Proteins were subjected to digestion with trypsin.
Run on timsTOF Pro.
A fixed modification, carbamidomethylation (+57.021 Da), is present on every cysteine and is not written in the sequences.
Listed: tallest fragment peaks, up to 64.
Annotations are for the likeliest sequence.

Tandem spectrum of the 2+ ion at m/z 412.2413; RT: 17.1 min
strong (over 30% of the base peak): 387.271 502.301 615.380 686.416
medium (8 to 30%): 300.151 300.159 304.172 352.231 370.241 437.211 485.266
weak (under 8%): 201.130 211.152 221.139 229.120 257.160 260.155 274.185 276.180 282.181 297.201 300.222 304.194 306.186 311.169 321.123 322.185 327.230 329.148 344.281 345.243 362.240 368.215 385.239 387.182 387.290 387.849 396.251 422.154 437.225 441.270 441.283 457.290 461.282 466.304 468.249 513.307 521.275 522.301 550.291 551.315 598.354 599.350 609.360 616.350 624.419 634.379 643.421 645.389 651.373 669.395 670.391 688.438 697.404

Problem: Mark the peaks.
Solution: y2+ +VR (274.185); y3+ +L (387.271); y4+ +D (502.301); y5+ +L (615.380); y6+ +A (686.416); b3+ +HAL (322.185); b4+ +D (437.211); b5+ +L (550.291); y2-NH3+ (257.160); y3-NH3+ (370.241); y4-NH3+ (485.266); y5-NH3+ (598.354); y6-NH3+ (669.395); b3-H2O+ (304.172); a5+ (522.301); int. ALD (300.151); int. LDLV (441.270)

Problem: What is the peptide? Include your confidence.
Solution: HALDLVR (high, 95%)

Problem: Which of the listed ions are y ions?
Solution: y2, y3, y4, y5 and y6.

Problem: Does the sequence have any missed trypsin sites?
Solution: Zero missed sites.